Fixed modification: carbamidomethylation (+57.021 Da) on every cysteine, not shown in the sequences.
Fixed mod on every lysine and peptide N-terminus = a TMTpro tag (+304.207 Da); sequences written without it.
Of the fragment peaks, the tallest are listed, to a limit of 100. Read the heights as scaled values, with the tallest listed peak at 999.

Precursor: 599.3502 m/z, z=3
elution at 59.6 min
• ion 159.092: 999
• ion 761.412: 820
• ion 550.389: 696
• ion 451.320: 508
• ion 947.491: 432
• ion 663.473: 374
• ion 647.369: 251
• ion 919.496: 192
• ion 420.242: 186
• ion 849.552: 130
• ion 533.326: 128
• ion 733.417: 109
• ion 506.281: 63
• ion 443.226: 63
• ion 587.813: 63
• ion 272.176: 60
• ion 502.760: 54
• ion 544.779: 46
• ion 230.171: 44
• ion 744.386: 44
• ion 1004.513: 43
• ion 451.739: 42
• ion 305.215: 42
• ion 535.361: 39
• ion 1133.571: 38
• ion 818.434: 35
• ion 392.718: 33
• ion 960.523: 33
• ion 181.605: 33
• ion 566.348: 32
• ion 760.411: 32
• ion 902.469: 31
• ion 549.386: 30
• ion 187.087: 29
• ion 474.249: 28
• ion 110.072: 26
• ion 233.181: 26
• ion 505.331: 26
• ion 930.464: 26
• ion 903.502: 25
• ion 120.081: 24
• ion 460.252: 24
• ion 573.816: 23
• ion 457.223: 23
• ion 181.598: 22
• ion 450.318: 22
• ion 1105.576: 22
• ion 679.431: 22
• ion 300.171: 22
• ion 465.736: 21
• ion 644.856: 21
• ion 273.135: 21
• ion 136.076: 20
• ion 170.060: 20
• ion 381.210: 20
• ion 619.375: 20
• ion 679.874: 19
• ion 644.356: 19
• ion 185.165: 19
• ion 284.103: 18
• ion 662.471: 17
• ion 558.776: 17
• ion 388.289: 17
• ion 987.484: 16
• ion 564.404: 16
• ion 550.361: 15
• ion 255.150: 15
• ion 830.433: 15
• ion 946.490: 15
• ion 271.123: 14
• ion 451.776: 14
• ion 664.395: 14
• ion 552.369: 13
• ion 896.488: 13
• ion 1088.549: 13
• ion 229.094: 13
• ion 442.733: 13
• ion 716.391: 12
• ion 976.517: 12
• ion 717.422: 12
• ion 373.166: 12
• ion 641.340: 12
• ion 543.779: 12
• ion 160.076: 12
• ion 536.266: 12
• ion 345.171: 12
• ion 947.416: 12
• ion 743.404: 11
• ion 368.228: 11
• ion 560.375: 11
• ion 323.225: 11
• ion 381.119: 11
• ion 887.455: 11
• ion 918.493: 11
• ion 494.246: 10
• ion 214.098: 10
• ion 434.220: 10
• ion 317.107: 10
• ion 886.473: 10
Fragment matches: imm(W) = 159.092 | NN internal = 229.094 | WI-CO internal = 272.176 | WI internal = 300.171 | intact tag = 305.215 | WW-CO internal = 345.171 | WW internal = 373.166 | b1 = 420.242 | y1 = 451.320 | a2 = 505.331 | b2 = 533.326 | y2 = 550.389 | a3 = 619.375 | b3 = 647.369 | y3 = 663.473 | a4 = 733.417 | b4-H2O = 743.404 | b4-NH3 = 744.386 | b4 = 761.412 | y4 = 849.552 | a5 = 919.496 | b5-NH3 = 930.464 | b5 = 947.491 | a6 = 1105.576 | b6 = 1133.571
Peptide call: DINNWWIVK (99%)
Elemental formula: C73[13C]14H132N16[15N]4O20; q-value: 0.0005; Source protein: Protein O-mannosyl-transferase 1 (Pomt1, Q8R2R1); Location: 371-379; Taxon: Mus musculus

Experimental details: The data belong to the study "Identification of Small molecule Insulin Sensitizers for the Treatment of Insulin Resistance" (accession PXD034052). The sample was obtained from Mus musculus. Sample conditions: multiplex: pooled TMTpro-16plex channels of mixed experimental conditions. The proteins were cleaved with trypsin. For these measurements the instrument was Orbitrap Eclipse and fragmentation was done by HCD.